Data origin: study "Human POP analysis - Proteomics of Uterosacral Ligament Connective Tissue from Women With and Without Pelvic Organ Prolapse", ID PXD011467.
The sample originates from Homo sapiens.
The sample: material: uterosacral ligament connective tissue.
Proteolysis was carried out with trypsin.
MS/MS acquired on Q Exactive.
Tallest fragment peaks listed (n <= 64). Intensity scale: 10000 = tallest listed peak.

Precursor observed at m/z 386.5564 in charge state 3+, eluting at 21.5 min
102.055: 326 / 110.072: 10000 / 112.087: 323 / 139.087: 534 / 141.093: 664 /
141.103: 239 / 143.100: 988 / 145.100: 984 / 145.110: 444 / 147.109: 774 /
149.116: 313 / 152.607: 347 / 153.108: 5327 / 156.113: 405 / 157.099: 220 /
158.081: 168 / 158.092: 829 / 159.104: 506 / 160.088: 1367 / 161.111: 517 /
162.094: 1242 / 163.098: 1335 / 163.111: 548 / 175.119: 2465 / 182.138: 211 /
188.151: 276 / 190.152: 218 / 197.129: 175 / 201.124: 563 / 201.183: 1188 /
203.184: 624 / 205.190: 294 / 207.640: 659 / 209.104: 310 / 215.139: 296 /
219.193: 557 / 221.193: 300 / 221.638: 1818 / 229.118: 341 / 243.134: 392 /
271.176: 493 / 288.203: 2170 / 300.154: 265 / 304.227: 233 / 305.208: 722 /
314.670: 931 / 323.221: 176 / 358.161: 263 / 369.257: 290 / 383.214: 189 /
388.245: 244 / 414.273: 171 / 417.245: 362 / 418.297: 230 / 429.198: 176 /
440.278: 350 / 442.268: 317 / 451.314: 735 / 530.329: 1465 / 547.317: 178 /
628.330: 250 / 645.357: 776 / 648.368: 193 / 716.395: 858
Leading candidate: (itraq8)-HADLEIR
Confidence: very strong, 99%
Not ruled out: none close
PTMs: an iTRAQ 8-plex tag on the N-terminus
Elemental formula: C43[13C]7H84N15[15N]O15
Precursor error: -2.9 ppm
Backbone bonds with an ion: 6 of 6
From protein: Major vault protein (MVP, Q14764)
Protein positions: 85-91
Organism: Homo sapiens
Neutral mass: 1156.647 Da
Peak annotations: 175.119 = y1 +R, 288.203 = y2 +I, 417.245 = y3 +E, 530.329 = y4 +L, 645.357 = y5 +D, 716.395 = y6 +A, 442.268 = b1 +(itraq8)-H, 221.638 = b1++, 628.330 = b3 +AD, 314.670 = b3++, 158.092 = y1-NH3, 271.176 = y2-NH3, 414.273 = a1, 201.124 = int DL-CO, 215.139 = int LE-CO, 229.118 = int DL, 243.134 = int LE, 300.154 = int ADL, 358.161 = int DLE, 429.198 = int ADLE, 102.055 = imm E, 110.072 = imm H, 112.087 = imm R-NH3